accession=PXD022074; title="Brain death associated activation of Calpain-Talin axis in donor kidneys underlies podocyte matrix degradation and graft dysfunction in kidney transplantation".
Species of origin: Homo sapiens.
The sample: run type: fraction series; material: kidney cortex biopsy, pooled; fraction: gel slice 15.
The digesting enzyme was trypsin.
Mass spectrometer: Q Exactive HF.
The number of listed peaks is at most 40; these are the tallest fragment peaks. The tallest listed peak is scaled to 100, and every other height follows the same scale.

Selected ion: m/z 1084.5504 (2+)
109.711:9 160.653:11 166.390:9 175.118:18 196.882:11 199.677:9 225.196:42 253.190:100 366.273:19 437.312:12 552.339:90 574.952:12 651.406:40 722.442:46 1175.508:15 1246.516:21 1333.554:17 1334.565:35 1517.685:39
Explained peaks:
m/z 175.118: y1 +R
m/z 1175.508: y9
m/z 1333.554: y11 +SA
m/z 1517.685: y13 +AI
m/z 253.190: b2 +[Delta:H(2)C(2)]-LL
m/z 366.273: b3 +I
m/z 437.312: b4 +A
m/z 552.339: b5 +D
m/z 651.406: b6 +V
m/z 722.442: b7 +A
m/z 225.196: a2
Candidate: [Delta:H(2)C(2)]-LLIADVAISASEFMFEETR, 90%
Mods: an acetaldehyde adduct on the N-terminus
Calculated mass: 2167.0871 Da
Error: -0.4 ppm
Bond coverage: 9 of 18
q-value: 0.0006
Observed mass: 2167.086 Da
Order not fixed by the main ion series: L1-L2, S9-A10, S11-T18